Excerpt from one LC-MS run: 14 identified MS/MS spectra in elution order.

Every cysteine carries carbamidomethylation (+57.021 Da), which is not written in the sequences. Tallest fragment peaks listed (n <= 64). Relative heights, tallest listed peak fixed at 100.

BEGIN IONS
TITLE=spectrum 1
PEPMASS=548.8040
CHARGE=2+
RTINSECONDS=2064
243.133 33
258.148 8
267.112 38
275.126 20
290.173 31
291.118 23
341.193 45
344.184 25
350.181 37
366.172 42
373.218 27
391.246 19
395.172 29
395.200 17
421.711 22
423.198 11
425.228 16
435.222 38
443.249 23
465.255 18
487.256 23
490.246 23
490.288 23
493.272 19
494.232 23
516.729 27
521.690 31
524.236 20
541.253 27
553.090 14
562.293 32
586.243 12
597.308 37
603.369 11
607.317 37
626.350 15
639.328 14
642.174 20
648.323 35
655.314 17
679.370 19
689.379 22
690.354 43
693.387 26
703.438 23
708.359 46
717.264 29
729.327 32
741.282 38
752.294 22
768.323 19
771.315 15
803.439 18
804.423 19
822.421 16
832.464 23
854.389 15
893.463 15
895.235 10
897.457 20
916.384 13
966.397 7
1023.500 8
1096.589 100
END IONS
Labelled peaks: 490.288 y4, 603.369 y5, 395.172 b4, 494.232 b5, 607.317 b6, 708.359 b7, 258.148 y2-H2O, 690.354 b7-H2O, 803.439 b8-H2O, 1096.589 prec
Best match: AGHEVITIEK (90%)
Species: Escherichia coli

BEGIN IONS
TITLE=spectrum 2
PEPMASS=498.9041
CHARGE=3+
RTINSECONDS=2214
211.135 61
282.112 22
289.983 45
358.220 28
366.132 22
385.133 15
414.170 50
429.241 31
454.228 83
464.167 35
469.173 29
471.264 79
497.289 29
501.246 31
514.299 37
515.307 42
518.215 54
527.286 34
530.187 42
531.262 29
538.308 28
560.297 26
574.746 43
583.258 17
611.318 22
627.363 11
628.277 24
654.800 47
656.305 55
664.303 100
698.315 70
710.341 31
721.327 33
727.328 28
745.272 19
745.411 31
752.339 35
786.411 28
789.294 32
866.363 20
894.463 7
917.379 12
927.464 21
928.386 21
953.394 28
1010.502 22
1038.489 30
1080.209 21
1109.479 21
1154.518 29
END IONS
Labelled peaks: 501.246 y3, 664.303 y4, 866.363 y6, 953.394 y7, 471.264 b4, 611.318 b6-H2O, 727.328 b7-NH3
Best match: RVSQASDSYYYR (90%)
Species: Escherichia coli

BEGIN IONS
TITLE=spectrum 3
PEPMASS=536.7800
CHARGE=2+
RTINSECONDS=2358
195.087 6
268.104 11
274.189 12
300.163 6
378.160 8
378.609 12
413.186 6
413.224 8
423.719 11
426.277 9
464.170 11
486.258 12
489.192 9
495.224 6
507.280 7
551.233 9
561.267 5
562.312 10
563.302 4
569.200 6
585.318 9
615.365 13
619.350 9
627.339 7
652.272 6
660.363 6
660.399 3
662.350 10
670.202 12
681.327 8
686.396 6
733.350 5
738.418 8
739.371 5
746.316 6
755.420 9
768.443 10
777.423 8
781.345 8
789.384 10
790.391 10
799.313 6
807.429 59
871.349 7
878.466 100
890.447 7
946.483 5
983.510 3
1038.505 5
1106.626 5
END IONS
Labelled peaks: 274.189 y2, 660.363 y6, 807.429 y7, 878.466 y8, 195.087 b2, 413.186 b4, 790.391 y7-NH3, 781.345 b8-H2O
Best match: GHAFAVTDVR (90%)
Species: Escherichia coli

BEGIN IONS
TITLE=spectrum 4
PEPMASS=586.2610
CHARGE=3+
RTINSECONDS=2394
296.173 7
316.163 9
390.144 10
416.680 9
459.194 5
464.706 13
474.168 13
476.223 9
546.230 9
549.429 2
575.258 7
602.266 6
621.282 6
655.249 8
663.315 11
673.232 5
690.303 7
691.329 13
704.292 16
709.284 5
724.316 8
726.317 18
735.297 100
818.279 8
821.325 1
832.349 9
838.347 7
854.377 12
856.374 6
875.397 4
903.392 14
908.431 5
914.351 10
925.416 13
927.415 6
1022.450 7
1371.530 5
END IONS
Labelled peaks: 726.317 y6, 854.377 y7, 925.416 y8, 1022.450 y9, 476.223 b4, 735.297 b7, 832.349 b8, 416.680 b8^2+, 903.392 b9, 709.284 y6-NH3, 459.194 b4-NH3, 546.230 b5-NH3, 602.266 b6-H2O, 875.397 a9
Best match: RGFDSGDPAQCNTFGK (90%)
Species: Escherichia coli

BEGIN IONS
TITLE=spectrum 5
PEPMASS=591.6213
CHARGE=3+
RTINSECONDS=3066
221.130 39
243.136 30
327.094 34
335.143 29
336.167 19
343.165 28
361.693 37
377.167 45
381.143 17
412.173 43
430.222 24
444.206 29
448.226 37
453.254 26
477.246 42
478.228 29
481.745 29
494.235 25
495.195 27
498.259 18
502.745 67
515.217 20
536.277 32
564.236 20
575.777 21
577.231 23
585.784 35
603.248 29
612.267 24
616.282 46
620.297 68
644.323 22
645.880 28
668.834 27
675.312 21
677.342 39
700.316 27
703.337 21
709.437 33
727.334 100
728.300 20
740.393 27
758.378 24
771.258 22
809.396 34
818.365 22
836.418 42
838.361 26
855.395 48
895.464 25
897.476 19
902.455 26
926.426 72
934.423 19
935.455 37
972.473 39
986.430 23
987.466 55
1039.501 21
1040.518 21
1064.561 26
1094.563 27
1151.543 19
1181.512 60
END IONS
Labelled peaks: 727.334 y6, 855.395 y7, 926.426 y8, 1039.501 y9, 620.297 y11^2+, 758.378 y13^2+, 444.206 y4-NH3, 838.361 y7-NH3, 1151.543 y10-NH3, 575.777 y10-H2O^2+
Best match: EQYLAELAQHEQEGK (90%)
Species: Escherichia coli

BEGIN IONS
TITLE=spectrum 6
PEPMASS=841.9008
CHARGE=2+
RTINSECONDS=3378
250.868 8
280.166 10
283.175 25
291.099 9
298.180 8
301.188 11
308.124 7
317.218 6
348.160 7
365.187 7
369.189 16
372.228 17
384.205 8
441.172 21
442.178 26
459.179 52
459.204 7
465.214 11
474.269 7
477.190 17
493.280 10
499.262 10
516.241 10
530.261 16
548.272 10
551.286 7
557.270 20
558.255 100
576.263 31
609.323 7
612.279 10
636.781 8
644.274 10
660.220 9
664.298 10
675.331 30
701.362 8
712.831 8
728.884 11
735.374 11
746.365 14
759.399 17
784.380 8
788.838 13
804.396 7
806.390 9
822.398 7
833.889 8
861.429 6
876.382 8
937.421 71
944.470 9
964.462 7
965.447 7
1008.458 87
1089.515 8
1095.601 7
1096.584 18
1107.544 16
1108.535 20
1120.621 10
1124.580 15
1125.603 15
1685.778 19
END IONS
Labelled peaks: 365.187 y3, 822.398 y8, 937.421 y9, 1008.458 y10, 1107.544 y11, 477.190 b4, 576.263 b5, 675.331 b6, 746.365 b7, 348.160 y3-NH3, 804.396 y8-H2O, 1089.515 y11-H2O, 459.179 b4-H2O, 558.255 b5-H2O, 548.272 a5
Best match: (-17.03)-QYTTVVADTGDIAAM(+15.99)K (90%)
Species: Escherichia coli

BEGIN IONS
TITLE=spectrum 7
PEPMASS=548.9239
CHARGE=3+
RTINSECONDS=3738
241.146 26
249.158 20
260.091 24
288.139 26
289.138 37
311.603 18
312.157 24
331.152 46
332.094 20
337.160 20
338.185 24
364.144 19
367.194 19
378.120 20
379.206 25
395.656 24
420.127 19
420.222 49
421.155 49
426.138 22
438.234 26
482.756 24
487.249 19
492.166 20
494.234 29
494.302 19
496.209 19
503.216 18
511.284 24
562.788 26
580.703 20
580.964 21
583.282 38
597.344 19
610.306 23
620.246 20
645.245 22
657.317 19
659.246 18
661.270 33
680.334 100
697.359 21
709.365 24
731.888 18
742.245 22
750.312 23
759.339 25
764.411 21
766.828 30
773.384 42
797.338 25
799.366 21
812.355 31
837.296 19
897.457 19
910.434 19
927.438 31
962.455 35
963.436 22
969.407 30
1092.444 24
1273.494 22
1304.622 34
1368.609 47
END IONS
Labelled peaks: 420.222 y3, 583.282 y4, 680.334 y5, 1092.444 y8, 249.158 a2
Best match: LYIYDHCPYCLK (90%)
Species: Escherichia coli

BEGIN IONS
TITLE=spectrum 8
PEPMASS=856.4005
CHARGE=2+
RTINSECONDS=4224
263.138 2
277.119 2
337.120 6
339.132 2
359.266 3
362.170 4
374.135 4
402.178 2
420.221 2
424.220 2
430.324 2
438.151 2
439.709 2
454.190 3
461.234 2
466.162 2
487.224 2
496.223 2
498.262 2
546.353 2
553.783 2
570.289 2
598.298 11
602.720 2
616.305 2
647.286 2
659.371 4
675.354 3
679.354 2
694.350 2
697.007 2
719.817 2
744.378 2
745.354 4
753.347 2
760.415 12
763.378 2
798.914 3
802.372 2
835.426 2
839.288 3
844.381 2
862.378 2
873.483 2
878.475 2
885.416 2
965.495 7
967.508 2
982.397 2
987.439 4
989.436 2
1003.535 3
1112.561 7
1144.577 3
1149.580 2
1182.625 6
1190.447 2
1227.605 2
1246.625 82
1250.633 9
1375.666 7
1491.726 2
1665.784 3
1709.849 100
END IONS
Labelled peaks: 359.266 y3, 659.371 y6, 760.415 y7, 1149.580 y10, 1246.625 y11, 1375.666 y12, 337.120 b2, 466.162 b3, 839.288 b6, 1182.625 y11-CH4SO, 753.347 y13-NH3^2+, 374.135 internal EPM(+15.99)
Best match: (+42.01)-M(+15.99)FEPM(+15.99)ELTNDAVIK (99%)
Species: Escherichia coli

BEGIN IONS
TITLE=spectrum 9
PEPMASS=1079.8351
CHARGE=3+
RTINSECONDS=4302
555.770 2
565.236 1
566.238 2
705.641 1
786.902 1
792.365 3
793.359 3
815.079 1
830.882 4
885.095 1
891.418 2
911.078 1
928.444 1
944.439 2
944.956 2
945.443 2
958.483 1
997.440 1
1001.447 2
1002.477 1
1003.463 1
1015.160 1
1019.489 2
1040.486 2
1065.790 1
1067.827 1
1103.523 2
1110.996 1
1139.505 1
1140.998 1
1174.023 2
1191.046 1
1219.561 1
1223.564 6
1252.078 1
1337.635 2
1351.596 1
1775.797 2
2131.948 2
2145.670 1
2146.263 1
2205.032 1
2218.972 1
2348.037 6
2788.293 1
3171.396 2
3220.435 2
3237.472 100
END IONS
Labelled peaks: 565.236 y4, 792.365 y7, 891.418 y8, 1019.489 y10, 958.483 b8, 1219.561 b11, 830.882 b15^2+, 944.439 b17^2+, 2131.948 b19, 2218.972 b20, 1174.023 b22^2+, 1223.564 b23^2+, 1252.078 b24^2+, 945.443 y9-NH3, 1002.477 y10-NH3, 1001.447 y19-NH3^2+, 3237.472 prec
Best match: NPHPNWIVGGM(+15.99)PCAINIDESGAVGAVNM(+15.99)ER (90%)
Species: Escherichia coli

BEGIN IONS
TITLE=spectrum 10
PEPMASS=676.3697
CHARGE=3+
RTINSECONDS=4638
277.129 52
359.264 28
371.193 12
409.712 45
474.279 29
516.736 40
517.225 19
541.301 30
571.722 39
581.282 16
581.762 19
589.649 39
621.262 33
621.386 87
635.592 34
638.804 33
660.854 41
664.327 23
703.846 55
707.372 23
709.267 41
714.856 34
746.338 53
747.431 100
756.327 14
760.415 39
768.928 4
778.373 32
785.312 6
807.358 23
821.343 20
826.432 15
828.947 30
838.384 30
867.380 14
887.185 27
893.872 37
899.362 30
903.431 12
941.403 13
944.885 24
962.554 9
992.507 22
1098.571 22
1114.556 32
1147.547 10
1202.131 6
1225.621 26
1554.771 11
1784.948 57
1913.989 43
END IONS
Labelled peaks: 359.264 y3, 621.386 y5, 962.554 y8, 747.431 y12^2+, 828.947 y13^2+, 1784.948 y14, 1913.989 y15, 371.193 b3, 703.846 b11^2+, 517.225 b4-NH3, 581.282 b9-H2O^2+
Best match: LEQYFDRINQVYVVLK (90%)
Species: Escherichia coli

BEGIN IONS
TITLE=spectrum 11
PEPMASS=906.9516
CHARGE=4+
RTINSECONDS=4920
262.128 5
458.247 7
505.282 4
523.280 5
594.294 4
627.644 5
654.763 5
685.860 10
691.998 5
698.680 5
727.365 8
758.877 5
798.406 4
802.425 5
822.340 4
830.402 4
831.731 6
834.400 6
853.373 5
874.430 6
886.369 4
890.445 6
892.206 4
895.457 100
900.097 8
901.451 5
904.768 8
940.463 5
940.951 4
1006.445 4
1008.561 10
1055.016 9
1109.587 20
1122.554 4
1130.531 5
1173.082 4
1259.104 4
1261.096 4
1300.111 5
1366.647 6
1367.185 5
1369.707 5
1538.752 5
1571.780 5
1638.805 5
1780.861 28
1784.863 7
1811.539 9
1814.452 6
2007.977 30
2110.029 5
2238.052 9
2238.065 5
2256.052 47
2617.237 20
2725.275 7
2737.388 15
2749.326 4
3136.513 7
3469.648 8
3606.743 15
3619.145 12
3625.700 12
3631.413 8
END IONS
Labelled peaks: 523.280 y4, 727.365 y6, 798.406 y7, 895.457 y8, 1008.561 y9, 1109.587 y10, 1369.707 y12, 758.877 y13^2+, 1538.752 b13, 1780.861 b15, 594.294 b15^3+, 940.463 b16^2+, 2007.977 b17, 1055.016 b18^2+, 2256.052 b19, 2617.237 b22, 505.282 y4-H2O, 2238.065 b19-H2O, 1300.111 b22-H2O^2+
Best match: YVEVHRPLSAEEQQNVQTM(+15.99)PYTLPAGFTQFK (90%)
Species: Escherichia coli

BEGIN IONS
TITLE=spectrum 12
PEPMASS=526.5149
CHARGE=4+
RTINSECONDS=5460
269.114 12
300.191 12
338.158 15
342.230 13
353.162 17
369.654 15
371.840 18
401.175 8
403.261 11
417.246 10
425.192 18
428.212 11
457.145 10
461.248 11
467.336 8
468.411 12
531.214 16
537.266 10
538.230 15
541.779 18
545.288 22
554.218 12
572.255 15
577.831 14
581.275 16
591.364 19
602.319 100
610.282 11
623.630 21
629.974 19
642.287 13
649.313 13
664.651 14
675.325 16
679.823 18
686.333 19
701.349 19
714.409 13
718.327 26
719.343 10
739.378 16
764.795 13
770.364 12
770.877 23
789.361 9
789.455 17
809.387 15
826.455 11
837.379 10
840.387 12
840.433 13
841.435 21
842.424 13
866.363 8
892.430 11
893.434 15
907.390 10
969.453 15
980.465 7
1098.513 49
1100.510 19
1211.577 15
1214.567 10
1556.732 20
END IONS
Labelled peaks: 417.246 y3, 602.319 y5, 739.378 y6, 840.433 y7, 969.453 y8, 1098.513 y9, 1211.577 y10, 1556.732 y13, 892.430 b8, 701.349 y12-H2O^2+, 770.364 y13-NH3^2+, 770.877 b14-H2O^2+, 428.212 internal GQIE
Best match: LSQAFHAHLEETHGQIER (90%)
Species: Escherichia coli

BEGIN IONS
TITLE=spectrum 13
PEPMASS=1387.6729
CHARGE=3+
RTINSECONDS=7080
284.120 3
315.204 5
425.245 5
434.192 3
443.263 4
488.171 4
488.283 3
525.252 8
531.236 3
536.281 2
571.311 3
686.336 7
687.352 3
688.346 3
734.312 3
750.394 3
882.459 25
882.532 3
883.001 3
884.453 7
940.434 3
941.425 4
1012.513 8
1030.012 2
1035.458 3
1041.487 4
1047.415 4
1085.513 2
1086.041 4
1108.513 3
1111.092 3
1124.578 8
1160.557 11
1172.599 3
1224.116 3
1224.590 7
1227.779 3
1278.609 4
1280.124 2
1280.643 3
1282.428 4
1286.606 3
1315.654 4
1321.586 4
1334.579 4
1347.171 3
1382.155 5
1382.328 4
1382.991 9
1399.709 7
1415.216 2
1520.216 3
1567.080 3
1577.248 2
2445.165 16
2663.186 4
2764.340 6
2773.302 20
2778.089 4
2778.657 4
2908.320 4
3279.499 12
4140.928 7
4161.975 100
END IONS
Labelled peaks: 315.204 y3, 443.263 y4, 571.311 y5, 686.336 y6, 882.459 y8, 1124.578 y10, 1399.709 y12, 1085.513 y19^2+, 2445.165 y21, 525.252 b6, 940.434 b10, 1041.487 b11, 2663.186 b25, 3279.499 b30, 425.245 y4-H2O, 488.283 internal VFQL
Best match: ADAAPVSAQETYEQAAIQFDDQVDVVFQLEPVDQQPAK (90%)
Species: Escherichia coli

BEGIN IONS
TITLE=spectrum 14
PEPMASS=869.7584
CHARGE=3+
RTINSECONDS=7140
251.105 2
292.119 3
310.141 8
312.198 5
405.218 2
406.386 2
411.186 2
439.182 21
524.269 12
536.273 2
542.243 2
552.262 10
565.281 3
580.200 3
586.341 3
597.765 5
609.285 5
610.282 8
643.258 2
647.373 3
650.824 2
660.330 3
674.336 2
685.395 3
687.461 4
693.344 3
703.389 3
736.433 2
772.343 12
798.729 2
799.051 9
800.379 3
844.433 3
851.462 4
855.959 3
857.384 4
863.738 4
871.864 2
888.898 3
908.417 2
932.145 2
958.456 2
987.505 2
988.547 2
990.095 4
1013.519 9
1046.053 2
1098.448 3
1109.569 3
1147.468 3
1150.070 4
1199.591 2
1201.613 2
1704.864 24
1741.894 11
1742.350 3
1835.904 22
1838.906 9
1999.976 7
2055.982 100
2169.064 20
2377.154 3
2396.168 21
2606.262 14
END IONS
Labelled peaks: 703.389 y6, 1013.519 y8, 1199.591 y9, 650.824 y10^2+, 1704.864 y14, 1835.904 y15, 2055.982 y17, 2169.064 y18, 310.141 b3, 439.182 b4, 552.262 b5, 609.285 b6, 772.343 b7, 597.765 b11^2+, 685.395 y6-H2O, 844.433 y14-NH3^2+, 2377.154 y20-H2O, 411.186 a4, 524.269 a5, 863.738 prec-H2O^3+, 405.218 internal PGHL
Best match: (-17.03)-QTPEIGYMPGHLTWYFGEELKK (99%)
Species: Escherichia coli

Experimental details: This one is from Escherichia coli. Conditions of this sample: run type: fraction series; extract: tryptic digest, SCX StageTip fractionation; fraction: SCX fraction 1. enzyme=trypsin. Acquisition instrument: timsTOF Pro.